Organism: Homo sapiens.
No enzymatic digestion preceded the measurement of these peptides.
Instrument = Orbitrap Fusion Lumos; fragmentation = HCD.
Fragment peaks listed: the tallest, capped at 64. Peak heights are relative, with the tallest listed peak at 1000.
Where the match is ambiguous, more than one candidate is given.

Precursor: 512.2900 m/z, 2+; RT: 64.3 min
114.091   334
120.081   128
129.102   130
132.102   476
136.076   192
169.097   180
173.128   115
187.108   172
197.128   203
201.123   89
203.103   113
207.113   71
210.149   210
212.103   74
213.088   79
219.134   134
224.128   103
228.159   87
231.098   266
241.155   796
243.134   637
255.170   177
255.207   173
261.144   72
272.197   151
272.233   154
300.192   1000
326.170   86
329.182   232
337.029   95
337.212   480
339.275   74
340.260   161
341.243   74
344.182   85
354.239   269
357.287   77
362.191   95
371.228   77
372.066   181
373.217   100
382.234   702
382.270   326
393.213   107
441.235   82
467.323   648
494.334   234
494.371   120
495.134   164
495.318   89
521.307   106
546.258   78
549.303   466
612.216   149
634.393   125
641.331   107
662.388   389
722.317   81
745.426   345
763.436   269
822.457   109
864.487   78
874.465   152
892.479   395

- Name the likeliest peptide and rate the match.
  KYTGVLTEL, high, 99%

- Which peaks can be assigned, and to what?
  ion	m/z
y(1)-H2O	114.091
y(1)	132.102
Y immonium	136.076
y(2)-H2O	243.134
y(2)	261.144
y(3)-H2O	344.182
y(3)	362.191
internal TGVL	371.228
b(7)-H2O^2	373.217
b(3)	393.213
a(5)	521.307
b(5)	549.303
a(6)	634.393
b(6)	662.388
b(7)-H2O	745.426
b(7)	763.436
a(8)	864.487
b(8)-H2O	874.465
b(8)	892.479

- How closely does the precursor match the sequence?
  Error in ppm: +0.6 (calculated m/z 512.2897).

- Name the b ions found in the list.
  b3, b5, b6, b7 and b8.